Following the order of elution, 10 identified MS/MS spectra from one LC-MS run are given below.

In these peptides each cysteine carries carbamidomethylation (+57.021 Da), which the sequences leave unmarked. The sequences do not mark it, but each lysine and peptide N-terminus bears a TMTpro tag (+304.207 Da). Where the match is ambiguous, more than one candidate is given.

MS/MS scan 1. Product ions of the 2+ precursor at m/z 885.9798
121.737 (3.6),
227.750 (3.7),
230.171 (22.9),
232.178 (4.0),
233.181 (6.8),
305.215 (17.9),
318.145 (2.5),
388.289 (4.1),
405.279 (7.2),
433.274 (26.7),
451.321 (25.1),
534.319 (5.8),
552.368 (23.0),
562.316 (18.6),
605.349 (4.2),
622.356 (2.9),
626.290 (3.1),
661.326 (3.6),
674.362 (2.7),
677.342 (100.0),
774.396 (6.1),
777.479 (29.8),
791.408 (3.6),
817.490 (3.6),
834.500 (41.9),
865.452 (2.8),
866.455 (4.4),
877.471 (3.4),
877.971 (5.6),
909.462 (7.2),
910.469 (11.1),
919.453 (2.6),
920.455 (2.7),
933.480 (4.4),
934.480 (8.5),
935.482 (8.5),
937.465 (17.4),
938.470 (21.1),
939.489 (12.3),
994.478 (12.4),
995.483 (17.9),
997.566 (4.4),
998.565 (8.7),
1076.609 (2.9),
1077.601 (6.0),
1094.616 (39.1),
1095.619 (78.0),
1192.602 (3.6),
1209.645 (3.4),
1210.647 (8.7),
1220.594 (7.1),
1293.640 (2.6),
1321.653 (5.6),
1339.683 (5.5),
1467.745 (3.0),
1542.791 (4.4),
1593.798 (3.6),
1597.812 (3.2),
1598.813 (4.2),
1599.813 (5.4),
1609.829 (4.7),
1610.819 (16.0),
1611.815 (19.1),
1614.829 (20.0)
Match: QEDPYGPQTK (very strong)
Formula: C66[13C]14H125N15[15N]4O25 | Error: +0.3 ppm | Taxon: Homo sapiens | Order not shown by the fragments: P7-Q8
Fragment assignments: intact tag (305.215), int. PYG (318.145), a1 (405.279), b1 (433.274), y1 (451.321), a2 (534.319), y2 (552.368), b2 (562.316), b3 (677.342), b4 (774.396), y4 (777.479), y5 (834.500), prec-NH3^2 (877.471), prec-NH3^2 13C (877.971), a5 (909.462), b5-H2O (919.453), b5-H2O 13C (920.455), b5 (937.465), b6 (994.478), y6 (997.566), y7-H2O (1076.609), y7 (1094.616), y8 (1209.645), y9-NH3 (1321.653)

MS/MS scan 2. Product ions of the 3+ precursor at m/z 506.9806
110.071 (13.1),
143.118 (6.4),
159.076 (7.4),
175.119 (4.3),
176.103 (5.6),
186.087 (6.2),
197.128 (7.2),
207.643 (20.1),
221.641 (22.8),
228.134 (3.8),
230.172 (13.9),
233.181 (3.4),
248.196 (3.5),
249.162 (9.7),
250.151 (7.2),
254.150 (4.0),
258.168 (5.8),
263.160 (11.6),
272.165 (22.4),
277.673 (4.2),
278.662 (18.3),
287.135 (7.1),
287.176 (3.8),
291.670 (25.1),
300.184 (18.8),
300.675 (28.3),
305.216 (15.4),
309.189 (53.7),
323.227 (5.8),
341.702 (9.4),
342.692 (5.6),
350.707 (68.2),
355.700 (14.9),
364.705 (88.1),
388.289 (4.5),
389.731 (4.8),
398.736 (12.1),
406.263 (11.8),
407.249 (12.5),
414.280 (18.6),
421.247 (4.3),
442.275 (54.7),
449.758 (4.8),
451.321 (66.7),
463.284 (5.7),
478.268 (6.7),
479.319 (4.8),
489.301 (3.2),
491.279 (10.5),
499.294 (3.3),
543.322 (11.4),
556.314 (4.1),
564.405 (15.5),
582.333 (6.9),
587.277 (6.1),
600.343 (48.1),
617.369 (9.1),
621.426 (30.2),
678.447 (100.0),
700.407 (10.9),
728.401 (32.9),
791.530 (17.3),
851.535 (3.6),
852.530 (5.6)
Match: HTGQIGGLK (very strong)
Formula: C55[13C]14H117N15[15N]4O18 | Error: +1.6 ppm | Taxon: Homo sapiens | Order not shown by the fragments: none
Fragment assignments: Imm-H (110.071), int. TG (159.076), int. GQ (186.087), b1^2 (221.641), int. IGG (228.134), b2-H2O^2 (263.160), b2^2 (272.165), int. TGQ (287.135), b3-H2O^2 (291.670), b3^2 (300.675), intact tag (305.216), b4-H2O^2 (355.700), b4^2 (364.705), a1 (414.280), b5^2 (421.247), b1 (442.275), b6^2 (449.758), y1 (451.321), b7^2 (478.268), b2 (543.322), y2 (564.405), b3-H2O (582.333), b3 (600.343), y3 (621.426), y4 (678.447), a4 (700.407), b4 (728.401), y5 (791.530)

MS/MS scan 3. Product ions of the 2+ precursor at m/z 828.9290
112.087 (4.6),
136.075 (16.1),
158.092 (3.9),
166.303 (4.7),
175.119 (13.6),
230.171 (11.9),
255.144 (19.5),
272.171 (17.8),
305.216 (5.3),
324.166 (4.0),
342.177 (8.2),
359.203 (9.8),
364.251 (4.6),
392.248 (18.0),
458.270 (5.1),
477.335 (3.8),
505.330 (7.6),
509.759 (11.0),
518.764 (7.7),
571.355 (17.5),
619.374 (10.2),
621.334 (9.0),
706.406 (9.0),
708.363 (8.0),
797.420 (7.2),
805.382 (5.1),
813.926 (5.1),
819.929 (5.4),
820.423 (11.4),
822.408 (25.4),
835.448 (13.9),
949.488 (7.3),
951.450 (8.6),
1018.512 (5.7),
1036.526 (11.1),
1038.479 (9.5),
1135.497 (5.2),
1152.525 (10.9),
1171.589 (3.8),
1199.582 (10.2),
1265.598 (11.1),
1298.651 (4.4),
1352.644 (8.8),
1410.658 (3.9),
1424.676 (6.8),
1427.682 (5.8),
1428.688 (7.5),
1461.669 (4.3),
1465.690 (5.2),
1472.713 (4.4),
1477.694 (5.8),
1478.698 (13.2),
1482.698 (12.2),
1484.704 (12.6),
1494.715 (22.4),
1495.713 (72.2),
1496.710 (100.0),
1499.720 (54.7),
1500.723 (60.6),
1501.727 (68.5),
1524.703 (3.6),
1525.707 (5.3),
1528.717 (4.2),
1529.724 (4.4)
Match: SLNSENSYVSPR (very strong)
Formula: C64[13C]7H114N18[15N]2O25 | Error: -0.3 ppm | Taxon: Homo sapiens | Order not shown by the fragments: none
Fragment assignments: Imm-R-NH3 (112.087), Imm-Y (136.075), y1-NH3 (158.092), y1 (175.119), y2-NH3 (255.144), y2 (272.171), intact tag (305.216), y3-NH3 (342.177), y3 (359.203), a1 (364.251), b1 (392.248), y4 (458.270), a2 (477.335), b2 (505.330), b3 (619.374), y5 (621.334), b4 (706.406), y6 (708.363), y7-NH3 (805.382), prec-H2O^2 (819.929), prec-NH3^2 (820.423), y7 (822.408), b5 (835.448), b6 (949.488), y8 (951.450), b7-H2O (1018.512), b7 (1036.526), y9 (1038.479), y10-NH3 (1135.497), y10 (1152.525), a8 (1171.589), b8 (1199.582), y11 (1265.598), b9 (1298.651)

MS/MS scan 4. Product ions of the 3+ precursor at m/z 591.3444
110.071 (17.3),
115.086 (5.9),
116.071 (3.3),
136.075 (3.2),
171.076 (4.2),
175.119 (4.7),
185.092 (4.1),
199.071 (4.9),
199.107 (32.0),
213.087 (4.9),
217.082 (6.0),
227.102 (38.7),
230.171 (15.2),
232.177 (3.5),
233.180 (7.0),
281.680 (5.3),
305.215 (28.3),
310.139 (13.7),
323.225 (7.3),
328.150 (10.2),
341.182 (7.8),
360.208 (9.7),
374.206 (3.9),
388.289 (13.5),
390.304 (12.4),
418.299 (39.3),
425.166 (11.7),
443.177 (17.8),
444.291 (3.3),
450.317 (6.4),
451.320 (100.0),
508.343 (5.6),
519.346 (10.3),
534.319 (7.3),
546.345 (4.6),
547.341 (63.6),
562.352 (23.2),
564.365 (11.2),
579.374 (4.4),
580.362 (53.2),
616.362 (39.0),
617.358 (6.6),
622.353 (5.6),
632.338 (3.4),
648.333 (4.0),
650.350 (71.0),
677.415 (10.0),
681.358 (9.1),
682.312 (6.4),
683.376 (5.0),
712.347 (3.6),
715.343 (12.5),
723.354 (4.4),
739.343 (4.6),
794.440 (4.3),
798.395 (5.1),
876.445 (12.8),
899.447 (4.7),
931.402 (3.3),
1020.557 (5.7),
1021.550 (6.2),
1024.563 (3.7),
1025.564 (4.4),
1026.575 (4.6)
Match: TQM[Oxidation]LVTTPEK (very strong)
Formula: C65[13C]14H136N14[15N]4O24S | Error: +3.8 ppm | Taxon: Homo sapiens | Order not shown by the fragments: T1-Q2, V5-T7
Fragment assignments: y2-H2O^2 (281.680), intact tag (305.215), int. TPE-H2O (310.139), int. TPE (328.150), y1 (451.320), b2 (534.319), y2-H2O (562.352), y2 (580.362), b3-CH4SO (617.358), y3 (677.415), b3 (681.358), b4 (794.440)

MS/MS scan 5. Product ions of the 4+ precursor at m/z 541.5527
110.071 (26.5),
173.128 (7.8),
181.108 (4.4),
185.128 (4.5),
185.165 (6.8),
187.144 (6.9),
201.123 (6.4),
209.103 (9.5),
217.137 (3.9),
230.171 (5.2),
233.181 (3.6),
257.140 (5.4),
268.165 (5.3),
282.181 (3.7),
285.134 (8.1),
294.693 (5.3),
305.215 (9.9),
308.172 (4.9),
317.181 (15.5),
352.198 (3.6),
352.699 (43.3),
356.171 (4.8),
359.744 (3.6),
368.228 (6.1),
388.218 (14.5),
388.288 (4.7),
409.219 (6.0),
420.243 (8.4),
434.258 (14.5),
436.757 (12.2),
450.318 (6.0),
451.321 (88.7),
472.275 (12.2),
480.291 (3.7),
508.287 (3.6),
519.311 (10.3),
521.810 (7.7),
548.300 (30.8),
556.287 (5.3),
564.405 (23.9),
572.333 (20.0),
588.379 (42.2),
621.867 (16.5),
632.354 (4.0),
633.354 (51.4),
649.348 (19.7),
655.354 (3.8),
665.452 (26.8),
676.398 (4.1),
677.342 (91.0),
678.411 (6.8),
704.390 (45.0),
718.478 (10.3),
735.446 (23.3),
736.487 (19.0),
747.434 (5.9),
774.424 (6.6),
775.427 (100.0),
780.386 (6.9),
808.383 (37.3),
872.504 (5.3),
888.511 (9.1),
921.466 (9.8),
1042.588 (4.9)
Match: ENEMLVTVAHFHK (very strong)
Formula: C85[13C]14H157N21[15N]4O26S | Error: +0.6 ppm | Taxon: Homo sapiens | Order not shown by the fragments: none
Fragment assignments: Imm-H (110.071), int. VT-CO (173.128), int. AH-CO (181.108), int. VT (201.123), int. AH (209.103), int. HF-CO (257.140), int. HF (285.134), y2^2 (294.693), intact tag (305.215), int. VAH (308.172), int. AHF (356.171), y3^2 (368.228), int. TVAH (409.219), b1 (434.258), y4^2 (436.757), y1 (451.321), y5^2 (472.275), y6^2 (521.810), b2 (548.300), y7^2 (572.333), y2 (588.379), y8^2 (621.867), a3 (649.348), b3 (677.342), y9^2 (678.411), y3 (735.446), a4 (780.386), b4 (808.383), y4 (872.504), b5 (921.466)

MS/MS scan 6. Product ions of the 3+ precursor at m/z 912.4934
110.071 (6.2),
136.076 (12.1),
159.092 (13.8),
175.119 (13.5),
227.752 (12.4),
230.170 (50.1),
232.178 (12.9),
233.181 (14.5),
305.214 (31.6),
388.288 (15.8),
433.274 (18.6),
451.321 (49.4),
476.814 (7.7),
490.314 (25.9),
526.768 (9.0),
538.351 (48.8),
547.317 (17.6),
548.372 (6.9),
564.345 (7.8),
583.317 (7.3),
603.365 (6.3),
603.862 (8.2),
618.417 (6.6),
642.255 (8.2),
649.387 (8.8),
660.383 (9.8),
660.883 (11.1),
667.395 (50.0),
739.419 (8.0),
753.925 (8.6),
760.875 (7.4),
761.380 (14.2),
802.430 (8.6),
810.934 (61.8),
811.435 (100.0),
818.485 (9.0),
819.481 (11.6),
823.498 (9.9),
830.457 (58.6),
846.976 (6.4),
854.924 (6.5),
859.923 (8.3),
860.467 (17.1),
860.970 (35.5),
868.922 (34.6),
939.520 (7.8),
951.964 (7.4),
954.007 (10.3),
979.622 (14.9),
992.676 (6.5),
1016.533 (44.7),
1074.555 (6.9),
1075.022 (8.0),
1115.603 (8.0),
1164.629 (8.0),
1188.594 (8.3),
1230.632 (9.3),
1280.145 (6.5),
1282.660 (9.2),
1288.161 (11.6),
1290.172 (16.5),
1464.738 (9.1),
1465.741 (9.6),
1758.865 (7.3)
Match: QNKPENWDVWYESK (very strong)
Formula: C107[13C]21H190N24[15N]6O35 | Error: +1.7 ppm | Taxon: Homo sapiens | Order not shown by the fragments: P4-E5
Fragment assignments: Imm-Y (136.076), Imm-W (159.092), intact tag (305.214), b1 (433.274), y1 (451.321), b3^2 (490.314), y2 (538.351), b2 (547.317), b5^2 (603.365), b5^2 13C (603.862), int. PENWD (642.255), y3-H2O (649.387), b6^2 (660.383), b6^2 13C (660.883), y3 (667.395), b8-NH3^2 (802.430), b8^2 (810.934), b8^2 13C (811.435), y4 (830.457), b9^2 (860.467), b3 (979.622), y5 (1016.533), y6 (1115.603), y7 (1230.632)

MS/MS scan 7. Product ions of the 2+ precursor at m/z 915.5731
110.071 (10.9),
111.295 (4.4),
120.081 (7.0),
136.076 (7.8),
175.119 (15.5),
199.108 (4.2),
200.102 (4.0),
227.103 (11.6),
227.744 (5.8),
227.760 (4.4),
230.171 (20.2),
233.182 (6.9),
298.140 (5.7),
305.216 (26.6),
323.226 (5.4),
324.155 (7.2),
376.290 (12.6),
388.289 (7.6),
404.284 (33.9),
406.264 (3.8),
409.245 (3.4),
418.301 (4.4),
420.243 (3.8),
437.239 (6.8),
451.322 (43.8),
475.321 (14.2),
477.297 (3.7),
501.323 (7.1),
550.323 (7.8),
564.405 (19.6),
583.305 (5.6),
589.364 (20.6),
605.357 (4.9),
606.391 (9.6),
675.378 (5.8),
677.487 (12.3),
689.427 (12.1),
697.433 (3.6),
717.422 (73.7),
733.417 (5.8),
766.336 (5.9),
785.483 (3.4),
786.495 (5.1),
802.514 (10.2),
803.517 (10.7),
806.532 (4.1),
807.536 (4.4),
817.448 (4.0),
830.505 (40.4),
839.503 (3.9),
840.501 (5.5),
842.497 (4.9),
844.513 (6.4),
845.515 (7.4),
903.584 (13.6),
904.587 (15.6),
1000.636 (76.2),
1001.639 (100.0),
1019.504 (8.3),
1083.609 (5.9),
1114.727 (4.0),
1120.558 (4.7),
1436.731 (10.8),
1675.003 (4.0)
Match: VANQIPPEILK (very strong)
Formula: C72[13C]14H146N16[15N]4O22 | Error: +2.4 ppm | Taxon: Homo sapiens | Order not shown by the fragments: none
Fragment assignments: int. PE-CO (199.108), int. PE (227.103), intact tag (305.216), int. PPE (324.155), a1 (376.290), b1 (404.284), int. IPPE (437.239), y1 (451.322), b2 (475.321), int. PPEIL (550.323), y2 (564.405), b3 (589.364), y3 (677.487), a4 (689.427), b4 (717.422), a5 (802.514), y4 (806.532), b5 (830.505), y5 (903.584), y5 13C (904.587), y6 (1000.636)

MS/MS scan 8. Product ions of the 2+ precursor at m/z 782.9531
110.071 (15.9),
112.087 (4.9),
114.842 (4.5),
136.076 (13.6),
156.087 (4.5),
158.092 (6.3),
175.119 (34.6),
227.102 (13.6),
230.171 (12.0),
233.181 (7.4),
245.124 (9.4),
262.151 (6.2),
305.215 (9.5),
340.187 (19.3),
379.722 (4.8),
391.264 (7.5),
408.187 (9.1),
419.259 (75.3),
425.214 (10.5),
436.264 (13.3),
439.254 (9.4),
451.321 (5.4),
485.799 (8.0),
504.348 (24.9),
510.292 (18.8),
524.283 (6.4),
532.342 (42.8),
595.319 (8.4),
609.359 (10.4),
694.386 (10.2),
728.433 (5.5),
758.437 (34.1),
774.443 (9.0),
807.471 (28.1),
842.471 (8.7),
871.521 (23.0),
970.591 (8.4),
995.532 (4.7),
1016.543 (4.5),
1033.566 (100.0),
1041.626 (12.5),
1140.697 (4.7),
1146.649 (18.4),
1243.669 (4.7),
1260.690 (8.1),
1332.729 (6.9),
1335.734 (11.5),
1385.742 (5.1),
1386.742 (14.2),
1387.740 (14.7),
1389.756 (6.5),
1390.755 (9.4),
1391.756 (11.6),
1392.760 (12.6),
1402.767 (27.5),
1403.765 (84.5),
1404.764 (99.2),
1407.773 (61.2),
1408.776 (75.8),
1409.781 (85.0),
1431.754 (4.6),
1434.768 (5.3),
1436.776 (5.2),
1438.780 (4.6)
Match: NIPEIVAVYSR (very strong)
Formula: C65[13C]7H118N16[15N]2O20 | Error: -1.8 ppm | Taxon: Homo sapiens | Order not shown by the fragments: P3-E4
Fragment assignments: Imm-R-NH3 (112.087), Imm-Y (136.076), y1-NH3 (158.092), y1 (175.119), int. PE (227.102), y2-NH3 (245.124), y2 (262.151), intact tag (305.215), int. IPE (340.187), a1 (391.264), y3-NH3 (408.187), b1 (419.259), y3 (425.214), int. PEIV (439.254), a2 (504.348), int. PEIVA (510.292), y4 (524.283), b2 (532.342), y5 (595.319), int. PEIVAV (609.359), y6 (694.386), b4 (758.437), prec-NH3^2 (774.443), y7 (807.471), b5 (871.521), b6 (970.591), y9-NH3 (1016.543), y9 (1033.566), b7 (1041.626), b8 (1140.697), y10 (1146.649)

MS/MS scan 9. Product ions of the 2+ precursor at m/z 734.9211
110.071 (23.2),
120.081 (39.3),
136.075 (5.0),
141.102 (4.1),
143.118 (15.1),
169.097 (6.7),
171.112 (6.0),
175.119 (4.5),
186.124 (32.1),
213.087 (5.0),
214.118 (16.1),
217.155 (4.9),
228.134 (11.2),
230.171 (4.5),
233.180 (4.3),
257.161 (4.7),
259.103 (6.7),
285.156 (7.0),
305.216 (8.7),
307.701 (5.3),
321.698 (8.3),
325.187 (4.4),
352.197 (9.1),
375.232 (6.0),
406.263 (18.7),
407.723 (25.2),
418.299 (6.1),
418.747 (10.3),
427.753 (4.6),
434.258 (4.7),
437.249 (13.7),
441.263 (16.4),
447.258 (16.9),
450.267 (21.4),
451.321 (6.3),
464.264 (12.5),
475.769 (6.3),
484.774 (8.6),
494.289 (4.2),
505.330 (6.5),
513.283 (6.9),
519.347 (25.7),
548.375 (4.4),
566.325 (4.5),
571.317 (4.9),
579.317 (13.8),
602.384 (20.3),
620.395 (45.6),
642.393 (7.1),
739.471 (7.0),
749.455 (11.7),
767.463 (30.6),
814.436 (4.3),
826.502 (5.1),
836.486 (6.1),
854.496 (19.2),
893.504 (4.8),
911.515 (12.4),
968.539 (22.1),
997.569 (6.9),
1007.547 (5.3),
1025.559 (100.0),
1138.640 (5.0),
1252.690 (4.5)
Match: TLTFSGGGINVV (very strong)
Formula: C60[13C]7H110N14[15N]2O20 | Error: +1.3 ppm | Taxon: Homo sapiens | Order not shown by the fragments: none
Fragment assignments: Imm-F (120.081), int. GI-CO (143.118), int. GI (171.112), int. NV-CO (186.124), int. NV (214.118), y2 (217.155), int. IN (228.134), int. SGGG (259.103), int. GIN (285.156), intact tag (305.216), b1 (406.263), b2 (519.347), b3-H2O (602.384), b3 (620.395), a4 (739.471), b4-H2O (749.455), b4 (767.463), a5 (826.502), b5-H2O (836.486), b5 (854.496), b6-H2O (893.504), b6 (911.515), b7 (968.539), a8 (997.569), b8-H2O (1007.547), b8 (1025.559), b9 (1138.640), b10 (1252.690)

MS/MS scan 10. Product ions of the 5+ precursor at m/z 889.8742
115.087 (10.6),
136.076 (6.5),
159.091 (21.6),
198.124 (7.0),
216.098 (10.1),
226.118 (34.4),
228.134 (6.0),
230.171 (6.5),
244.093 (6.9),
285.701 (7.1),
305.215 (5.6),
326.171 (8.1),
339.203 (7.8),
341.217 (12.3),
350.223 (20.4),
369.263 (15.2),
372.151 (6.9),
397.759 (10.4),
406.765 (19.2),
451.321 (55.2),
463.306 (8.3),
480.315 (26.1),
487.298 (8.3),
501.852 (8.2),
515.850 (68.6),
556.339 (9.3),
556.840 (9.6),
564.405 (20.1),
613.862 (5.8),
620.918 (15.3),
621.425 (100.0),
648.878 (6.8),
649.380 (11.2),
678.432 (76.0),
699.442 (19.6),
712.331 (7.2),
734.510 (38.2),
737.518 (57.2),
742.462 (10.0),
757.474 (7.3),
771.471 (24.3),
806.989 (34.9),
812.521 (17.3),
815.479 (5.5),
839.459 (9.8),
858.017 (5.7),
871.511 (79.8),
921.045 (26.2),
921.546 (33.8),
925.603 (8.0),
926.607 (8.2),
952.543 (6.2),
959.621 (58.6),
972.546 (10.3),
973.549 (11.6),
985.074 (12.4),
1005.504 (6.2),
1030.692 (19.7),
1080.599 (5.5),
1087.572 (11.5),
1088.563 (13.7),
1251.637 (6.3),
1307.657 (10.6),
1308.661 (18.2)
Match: KPPVPLDWAEVQSQGEETNASDQQNEPQLGLK (strong)
Formula: C176[13C]21H313N45[15N]6O64 | Error: +0.3 ppm | Taxon: Homo sapiens | Order not shown by the fragments: P2-V4, P5-L6, S13-E26, P27-Q28
Fragment assignments: Imm-W (159.091), int. PQ-CO (198.124), int. QS (216.098), int. PQ (226.118), int. VQ (228.134), int. DQ (244.093), intact tag (305.215), int. PLD (326.171), int. PQL (339.203), b1^2 (369.263), int. DQQ (372.151), y1 (451.321), y6^2 (480.315), b4^2 (515.850), y2 (564.405), b6^2 (620.918), y3 (621.425), b7^2 (678.432), int. PLDWAE (712.331), y4 (734.510), b1 (737.518), b8^2 (771.471), b9^2 (806.989), b10^2 (871.511), b11^2 (921.045), b11^2 13C (921.546), y6 (959.621), b12^2 (985.074), b4 (1030.692)

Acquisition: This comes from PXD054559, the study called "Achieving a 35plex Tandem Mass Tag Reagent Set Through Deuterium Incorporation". The origin of the sample is Homo sapiens. Conditions of this sample: material: cells. Protein cleavage by trypsin. The data were collected using HCD fragmentation.